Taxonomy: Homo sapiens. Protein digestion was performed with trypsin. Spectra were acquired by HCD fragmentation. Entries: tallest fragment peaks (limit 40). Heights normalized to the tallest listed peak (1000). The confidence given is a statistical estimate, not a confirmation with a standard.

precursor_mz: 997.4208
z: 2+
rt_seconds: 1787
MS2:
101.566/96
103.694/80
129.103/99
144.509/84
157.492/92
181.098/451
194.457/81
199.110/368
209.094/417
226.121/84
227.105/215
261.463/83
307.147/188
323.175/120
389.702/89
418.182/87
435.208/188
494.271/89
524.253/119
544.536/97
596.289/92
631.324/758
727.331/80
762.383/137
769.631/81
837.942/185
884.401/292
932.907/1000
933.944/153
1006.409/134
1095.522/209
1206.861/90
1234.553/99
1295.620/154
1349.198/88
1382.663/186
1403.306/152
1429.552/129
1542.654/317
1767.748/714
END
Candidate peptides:
1) [Acetyl]-SPPQC[Carbamidomethyl]SAEGEFMPVQC[Carbamidomethyl]K (confidence 90%)
Modifications: acetylation on the N-terminus, carbamidomethylation on C5 and carbamidomethylation on C16
Elemental formula: C83H128N22O29S3
Matched intensity: 63%
Bond coverage: 8 of 16
From protein: Thyroglobulin (TG, P01266)
Species: Homo sapiens
Peak labels: 307.147 is y2, 435.208 is y3, 631.324 is y5, 762.383 is y6, 1095.522 is y9, 1542.654 is y13, 1767.748 is y15, 884.401 is y15++, 932.907 is y16++, 227.105 is b2, 129.103 is y1-H2O, 418.182 is y3-NH3, 209.094 is b2-H2O, 199.110 is a2, 226.121 is internal-PQ, 323.175 is internal-PPQ